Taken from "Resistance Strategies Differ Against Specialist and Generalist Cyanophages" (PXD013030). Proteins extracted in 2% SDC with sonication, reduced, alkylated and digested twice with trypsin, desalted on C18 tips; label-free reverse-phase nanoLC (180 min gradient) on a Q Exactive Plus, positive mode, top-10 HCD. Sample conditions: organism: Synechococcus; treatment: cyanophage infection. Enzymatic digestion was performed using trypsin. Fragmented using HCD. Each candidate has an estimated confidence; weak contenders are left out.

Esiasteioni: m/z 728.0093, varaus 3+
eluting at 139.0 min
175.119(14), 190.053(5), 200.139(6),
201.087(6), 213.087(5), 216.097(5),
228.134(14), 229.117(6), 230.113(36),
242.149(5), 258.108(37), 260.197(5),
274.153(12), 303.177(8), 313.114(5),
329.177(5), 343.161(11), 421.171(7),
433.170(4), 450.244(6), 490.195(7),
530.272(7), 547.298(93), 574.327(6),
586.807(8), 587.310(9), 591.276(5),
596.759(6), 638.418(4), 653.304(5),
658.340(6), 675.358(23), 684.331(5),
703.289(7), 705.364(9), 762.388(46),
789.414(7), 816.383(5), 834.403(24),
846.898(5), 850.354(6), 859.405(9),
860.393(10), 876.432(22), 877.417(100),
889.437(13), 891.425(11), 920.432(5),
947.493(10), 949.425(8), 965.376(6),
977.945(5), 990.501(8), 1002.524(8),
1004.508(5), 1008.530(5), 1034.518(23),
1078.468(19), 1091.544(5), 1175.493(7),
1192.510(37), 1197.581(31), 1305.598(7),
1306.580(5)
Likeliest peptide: GGLDFTKDDENIN[Deamidated]SQPFQR, 99%
Monoisotopic mass: 2180.9974 Da
Error: +4.0 ppm
Share of listed intensity explained: 60%
Residues the ladder does not order: G1-L3, K7-D8
Ions assigned: 175.12 [y1], 200.14 [a3], 216.10 [int SQ], 228.13 [b3], 229.12 [int LD], 274.15 [y4^2+], 303.18 [y2], 343.16 [b4], 450.24 [y3], 530.27 [y4-NH3], 547.30 [y4], 591.28 [b6], 596.76 [b11^2+], 653.30 [b12^2+], 675.36 [y5], 762.39 [y6], 816.38 [b8-H2O], 834.40 [b8], 846.90 [y14^2+], 859.41 [y7-H2O], 860.39 [y7-NH3], 877.42 [y7], 920.43 [y15^2+], 949.43 [b9], 977.95 [y16^2+], 990.50 [y8], 1078.47 [b10], 1175.49 [b11-NH3], 1192.51 [b11], 1305.60 [b12]